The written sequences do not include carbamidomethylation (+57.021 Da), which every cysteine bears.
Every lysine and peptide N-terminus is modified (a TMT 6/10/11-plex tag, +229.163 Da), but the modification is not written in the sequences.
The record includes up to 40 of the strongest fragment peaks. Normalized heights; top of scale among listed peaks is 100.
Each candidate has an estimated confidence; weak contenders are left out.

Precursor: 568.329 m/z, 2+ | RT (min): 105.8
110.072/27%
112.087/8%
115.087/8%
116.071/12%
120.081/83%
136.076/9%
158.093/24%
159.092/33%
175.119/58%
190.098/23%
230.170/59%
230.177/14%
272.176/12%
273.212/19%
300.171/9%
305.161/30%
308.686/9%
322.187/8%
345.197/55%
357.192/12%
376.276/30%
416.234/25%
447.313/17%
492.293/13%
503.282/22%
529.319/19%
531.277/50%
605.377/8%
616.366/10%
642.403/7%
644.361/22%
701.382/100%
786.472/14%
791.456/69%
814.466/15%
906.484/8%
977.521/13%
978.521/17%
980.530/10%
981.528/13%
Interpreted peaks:
m/z 175.119: y1 +R
m/z 322.187: y2 +F
m/z 492.293: y4 +GI
m/z 605.377: y5 +I
m/z 791.456: y6 +W
m/z 345.197: b1 +D
m/z 531.277: b2 +W
m/z 644.361: b3 +I
m/z 701.382: b4 +G
m/z 814.466: b5 +I
m/z 158.093: y1-NH3
m/z 305.161: y2-NH3
m/z 503.282: a2
m/z 616.366: a3
m/z 786.472: a5
m/z 272.176: internal WI-CO
m/z 300.171: internal WI
m/z 357.192: internal WIG
m/z 112.087: imm. R-NH3
m/z 120.081: imm. F
m/z 159.092: imm. W
m/z 230.170: intact tag
Leading candidate: DWIGIFR
Confidence in the match: near certain
Chemical formula: C52[13C]4H83N12[15N]O12 | Bonds covered: 6 of 6 | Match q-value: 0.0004 | From protein: Calcium-binding and coiled-coil domain-containing protein 2 (CALCOCO2, Q13137) | Position in protein: 54-60 | Measured neutral mass: 1134.643 Da | Residues whose order the peaks leave open: none

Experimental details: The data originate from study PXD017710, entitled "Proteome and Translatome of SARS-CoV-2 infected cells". The sample analysed here came from Homo sapiens. Sample details: run type: fraction series; material: cells; fraction: 7. The protease used was trypsin. Instrument = Q Exactive HF; fragmentation = HCD.